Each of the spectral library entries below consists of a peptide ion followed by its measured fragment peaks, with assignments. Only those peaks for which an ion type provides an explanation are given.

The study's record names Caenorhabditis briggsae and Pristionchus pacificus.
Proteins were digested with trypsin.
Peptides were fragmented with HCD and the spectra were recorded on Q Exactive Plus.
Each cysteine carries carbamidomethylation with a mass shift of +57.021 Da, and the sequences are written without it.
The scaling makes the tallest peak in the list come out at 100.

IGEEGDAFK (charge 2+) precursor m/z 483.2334
84.045 = 4 immonium E-18,
84.081 = 6 immonium K-17,
86.097 = 100 immonium L/I,
102.056 = 9 immonium E,
120.081 = 3 immonium F,
129.102 = 26 y1-18,
130.086 = 5 y1-17,
143.118 = 3 a2,
147.113 = 10 y1,
171.113 = 9 b2,
365.220 = 2 y3,
537.267 = 4 y5,
666.311 = 5 y6,
795.352 = 5 y7,
834.360 = 2 y8-18,
852.374 = 22 y8
Match probability: 99%